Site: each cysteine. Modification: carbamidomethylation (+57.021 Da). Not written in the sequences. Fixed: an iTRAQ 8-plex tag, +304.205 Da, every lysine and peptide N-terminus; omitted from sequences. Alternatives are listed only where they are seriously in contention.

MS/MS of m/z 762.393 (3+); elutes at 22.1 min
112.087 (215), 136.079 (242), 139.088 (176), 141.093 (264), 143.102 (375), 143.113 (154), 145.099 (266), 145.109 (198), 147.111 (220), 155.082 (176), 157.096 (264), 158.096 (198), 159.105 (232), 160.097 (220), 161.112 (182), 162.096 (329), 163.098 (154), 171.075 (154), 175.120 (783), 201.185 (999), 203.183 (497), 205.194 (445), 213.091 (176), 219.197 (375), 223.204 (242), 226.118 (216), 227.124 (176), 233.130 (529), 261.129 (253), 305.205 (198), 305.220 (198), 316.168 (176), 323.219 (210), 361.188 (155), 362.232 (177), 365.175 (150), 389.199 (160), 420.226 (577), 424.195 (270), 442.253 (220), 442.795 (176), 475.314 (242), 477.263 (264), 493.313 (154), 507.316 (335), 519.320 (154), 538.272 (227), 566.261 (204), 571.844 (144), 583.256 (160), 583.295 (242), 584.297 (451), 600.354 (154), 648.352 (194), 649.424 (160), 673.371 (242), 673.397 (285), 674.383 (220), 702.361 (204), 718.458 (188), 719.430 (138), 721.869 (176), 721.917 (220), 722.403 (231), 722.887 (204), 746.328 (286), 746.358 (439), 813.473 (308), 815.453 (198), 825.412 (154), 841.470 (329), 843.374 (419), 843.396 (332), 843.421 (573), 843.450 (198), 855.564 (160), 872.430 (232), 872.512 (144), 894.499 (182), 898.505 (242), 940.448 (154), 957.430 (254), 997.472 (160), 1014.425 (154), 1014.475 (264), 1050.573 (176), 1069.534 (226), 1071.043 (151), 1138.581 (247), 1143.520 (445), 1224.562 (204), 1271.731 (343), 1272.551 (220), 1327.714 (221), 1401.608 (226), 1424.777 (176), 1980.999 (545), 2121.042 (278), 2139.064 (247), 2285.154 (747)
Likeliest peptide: KFEEEGNPYYSSAR
How sure: 0.99
Modifications: only the fixed ones; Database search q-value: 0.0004; Protein: methylcrotonoyl-CoA carboxylase (MCCC2, A0ABI8ABF5); Species: Felis catus
Fragment annotation:
175.120	y1
420.226	y4
583.295	y5
746.358	y6
843.396	y7
957.430	y8
1014.475	y9
1143.520	y10
1272.551	y11
1401.608	y12
442.795	b2²⁺
507.316	b3²⁺
571.844	b4²⁺
1271.731	b5
158.096	y1-NH3
316.168	y3-NH3
566.261	y5-NH3
365.175	y6-NH3²⁺
825.412	y7-H2O
1424.777	b7-H2O
843.421	b9-NH3²⁺
112.087	immonium R-NH3
136.079	immonium Y

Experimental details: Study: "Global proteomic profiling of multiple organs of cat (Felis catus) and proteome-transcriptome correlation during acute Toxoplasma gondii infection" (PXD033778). The sample was sourced from Felis catus. Cats were orally infected with Toxoplasma gondii PRU cysts or given PBS, and six organs were harvested on day 7 post-infection. iTRAQ 8-plex proteomics compared infected and control cats in each organ. Conditions of this sample: time: 7 days post-infection. Cleavage enzyme: trypsin. Instrument used: TripleTOF 5600.